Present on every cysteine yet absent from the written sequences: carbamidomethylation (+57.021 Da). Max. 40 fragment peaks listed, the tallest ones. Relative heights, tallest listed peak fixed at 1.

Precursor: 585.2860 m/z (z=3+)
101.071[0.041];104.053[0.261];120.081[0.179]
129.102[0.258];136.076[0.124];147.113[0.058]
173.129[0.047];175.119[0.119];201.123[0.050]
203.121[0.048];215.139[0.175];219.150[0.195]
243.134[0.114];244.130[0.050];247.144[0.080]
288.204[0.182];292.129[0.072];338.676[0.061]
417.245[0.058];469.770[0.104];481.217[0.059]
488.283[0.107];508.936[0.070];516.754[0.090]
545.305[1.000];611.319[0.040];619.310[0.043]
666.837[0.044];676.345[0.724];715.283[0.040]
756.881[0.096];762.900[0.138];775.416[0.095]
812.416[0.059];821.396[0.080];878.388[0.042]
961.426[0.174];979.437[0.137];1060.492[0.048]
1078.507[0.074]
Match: VFDKESN[Deamidated]GTVMGAELR (confidence 95%)
Chemical formula: C74H120N20O27S | Calculated monoisotopic mass: 1752.8353 Da | Precursor mass error: +0.5 ppm | Bonds covered: 10 of 15 | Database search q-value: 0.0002
Peak annotations: 104.053 imm. M, 120.081 imm. F, 173.129 internal-TV-CO, 175.119 y1, 201.123 internal-TV, 215.139 internal-EL-CO, 219.150 a2, 243.134 internal-EL, 244.130 internal-DK, 247.144 b2, 288.204 y2, 338.676 y6++, 417.245 y3, 481.217 b9-H2O++, 488.283 y4, 545.305 y5, 619.310 b5, 676.345 y6, 775.416 y7, 878.388 b8, 961.426 b9-H2O, 979.437 b9, 1060.492 b10-H2O, 1078.507 b10

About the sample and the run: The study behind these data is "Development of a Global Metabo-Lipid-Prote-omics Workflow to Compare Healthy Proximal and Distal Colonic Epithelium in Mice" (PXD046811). Organism of origin: Mus musculus. Recorded for this sample: genotype: wild type; health: healthy. Enzyme: trypsin. Spectra were recorded on Q Exactive HF-X using HCD fragmentation.